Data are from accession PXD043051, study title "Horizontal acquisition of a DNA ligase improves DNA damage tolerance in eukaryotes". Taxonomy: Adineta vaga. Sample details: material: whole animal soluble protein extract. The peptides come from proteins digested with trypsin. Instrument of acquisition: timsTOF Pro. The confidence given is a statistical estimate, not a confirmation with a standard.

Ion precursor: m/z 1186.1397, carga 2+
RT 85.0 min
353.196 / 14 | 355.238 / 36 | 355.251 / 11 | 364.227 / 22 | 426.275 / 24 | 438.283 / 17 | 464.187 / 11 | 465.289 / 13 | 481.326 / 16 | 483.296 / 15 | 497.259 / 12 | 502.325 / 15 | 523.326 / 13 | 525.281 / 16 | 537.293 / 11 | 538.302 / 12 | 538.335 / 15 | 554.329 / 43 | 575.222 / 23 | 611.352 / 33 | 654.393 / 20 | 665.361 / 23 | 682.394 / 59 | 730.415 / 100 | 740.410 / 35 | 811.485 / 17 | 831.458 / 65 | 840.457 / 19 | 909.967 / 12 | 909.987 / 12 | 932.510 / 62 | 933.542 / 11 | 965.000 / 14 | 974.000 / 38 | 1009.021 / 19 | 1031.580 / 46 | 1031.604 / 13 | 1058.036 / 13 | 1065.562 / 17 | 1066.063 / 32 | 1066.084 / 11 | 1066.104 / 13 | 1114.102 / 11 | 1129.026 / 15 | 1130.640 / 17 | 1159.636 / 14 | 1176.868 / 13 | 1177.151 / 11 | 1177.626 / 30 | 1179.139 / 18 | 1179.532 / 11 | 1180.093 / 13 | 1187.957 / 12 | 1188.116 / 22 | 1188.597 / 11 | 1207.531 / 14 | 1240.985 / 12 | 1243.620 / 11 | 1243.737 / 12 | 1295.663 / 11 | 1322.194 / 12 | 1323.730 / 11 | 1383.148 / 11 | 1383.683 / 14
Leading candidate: QILAGAGAGTC[Carbamidomethyl]QIVVTTPMELLK
ID confidence: 0.98
Elemental formula: C103H179N27O32S2
Intensity explained: 55%
Cleavages seen: 15 of 22
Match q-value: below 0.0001
Annotated peaks:
m/z 730.415: y6
m/z 831.458: y7
m/z 932.510: y8
m/z 682.394: b8
m/z 1031.580: y9
m/z 554.329: b6
m/z 355.238: b3
m/z 611.352: b7
m/z 1066.063: y21^2 isotope
m/z 1177.626: precursor-NH3^2
m/z 426.275: b4
m/z 665.361: b8-NH3
m/z 654.393: a8
m/z 840.457: b10
m/z 1009.021: y20^2
m/z 1130.640: y10
m/z 1065.562: y21^2
m/z 483.296: b5
m/z 502.325: y4
m/z 965.000: y19-NH3^2
m/z 465.289: b5-H2O
m/z 1243.737: y11
m/z 1177.151: precursor-H2O^2
m/z 537.293: b6-NH3